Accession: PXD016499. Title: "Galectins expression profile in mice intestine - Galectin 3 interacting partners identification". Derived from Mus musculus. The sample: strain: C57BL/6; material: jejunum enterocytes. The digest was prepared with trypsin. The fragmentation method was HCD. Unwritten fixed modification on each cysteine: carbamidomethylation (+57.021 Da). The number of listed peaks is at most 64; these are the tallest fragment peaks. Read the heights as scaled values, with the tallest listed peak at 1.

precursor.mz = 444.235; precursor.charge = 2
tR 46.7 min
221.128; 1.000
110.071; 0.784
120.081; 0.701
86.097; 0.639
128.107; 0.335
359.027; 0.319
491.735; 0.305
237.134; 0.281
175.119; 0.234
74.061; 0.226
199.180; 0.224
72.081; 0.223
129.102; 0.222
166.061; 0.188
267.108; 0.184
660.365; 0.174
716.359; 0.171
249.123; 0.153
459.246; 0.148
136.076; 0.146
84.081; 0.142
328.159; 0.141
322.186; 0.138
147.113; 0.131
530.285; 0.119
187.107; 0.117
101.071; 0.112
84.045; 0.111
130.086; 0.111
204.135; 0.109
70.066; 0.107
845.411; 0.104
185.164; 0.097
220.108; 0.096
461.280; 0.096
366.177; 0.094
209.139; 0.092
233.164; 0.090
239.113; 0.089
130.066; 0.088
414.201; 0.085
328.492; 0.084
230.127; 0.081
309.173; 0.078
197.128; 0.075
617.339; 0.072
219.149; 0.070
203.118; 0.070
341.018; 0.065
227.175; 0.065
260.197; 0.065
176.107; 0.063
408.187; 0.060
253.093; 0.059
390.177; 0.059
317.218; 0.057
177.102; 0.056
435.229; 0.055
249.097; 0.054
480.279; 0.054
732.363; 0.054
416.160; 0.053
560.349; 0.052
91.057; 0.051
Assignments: 147.113 is y1; 204.135 is y2; 317.218 is y3; 480.279 is y4; 617.339 is y5; 309.173 is y5++; 732.363 is y6; 408.187 is b3; 129.102 is y1-H2O; 130.086 is y1-NH3; 187.107 is y2-NH3; 390.177 is b3-H2O; 128.107 is a1; 435.229 is parent-H2O++; 84.081 is imm. K-NH3; 86.097 is imm. L/I; 110.071 is imm. H; 136.076 is imm. Y
Assignment: (ac)-IDHYLGK
Match probability: 70%
Alternatives: another sequence or form (prob. 30%)
Neutral mass: 886.455 Da